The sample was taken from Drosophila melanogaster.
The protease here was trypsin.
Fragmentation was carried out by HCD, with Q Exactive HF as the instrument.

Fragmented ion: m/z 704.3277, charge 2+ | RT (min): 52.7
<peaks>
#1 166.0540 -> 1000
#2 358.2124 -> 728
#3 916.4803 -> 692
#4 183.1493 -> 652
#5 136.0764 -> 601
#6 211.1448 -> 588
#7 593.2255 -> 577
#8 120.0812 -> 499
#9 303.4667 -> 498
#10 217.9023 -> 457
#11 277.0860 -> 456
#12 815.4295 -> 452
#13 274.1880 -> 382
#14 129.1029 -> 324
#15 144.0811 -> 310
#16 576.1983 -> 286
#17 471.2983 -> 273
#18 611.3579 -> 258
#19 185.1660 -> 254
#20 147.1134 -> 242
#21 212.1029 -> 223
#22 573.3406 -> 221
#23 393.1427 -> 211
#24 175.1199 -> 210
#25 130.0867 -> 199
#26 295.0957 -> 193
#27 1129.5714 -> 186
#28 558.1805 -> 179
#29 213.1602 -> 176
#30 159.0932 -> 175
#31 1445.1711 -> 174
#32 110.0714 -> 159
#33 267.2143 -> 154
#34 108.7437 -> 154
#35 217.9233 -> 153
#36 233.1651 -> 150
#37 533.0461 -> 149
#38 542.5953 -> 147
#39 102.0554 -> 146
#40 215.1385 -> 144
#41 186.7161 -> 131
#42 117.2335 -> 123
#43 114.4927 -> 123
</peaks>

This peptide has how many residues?
It contains 13 residues.

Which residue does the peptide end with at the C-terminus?
Methionine, i.e. M.

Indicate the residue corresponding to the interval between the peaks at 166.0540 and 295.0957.
The step is 129.0417; glutamate (E) has residue mass 129.0426 and matches it.

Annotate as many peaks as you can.
imm E at 102.0554; imm F at 120.0812; y1 at 166.0540; a2 at 183.1493; b2 at 211.1448; internal PN at 212.1029; y2-H2O at 277.0860; y2 at 295.0957; b3 at 358.2124; b4 at 471.2983; y5-NH3 at 576.1983; y5 at 593.2255; b6-H2O at 611.3579; b8 at 815.4295

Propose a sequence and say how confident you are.
PIFLGTADPNSEM(+15.99) (0.99)

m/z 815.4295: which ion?
m/z 815.4295: b8, the first 8 residues (PIFLGTAD), charge 1+.

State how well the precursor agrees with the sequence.
The computed m/z is 704.3267; the error is therefore +1.5 ppm.

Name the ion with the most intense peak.
That's y1 at m/z 166.0540, in other words the last residue (M), charge 1+.

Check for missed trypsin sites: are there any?
The peptide contains none.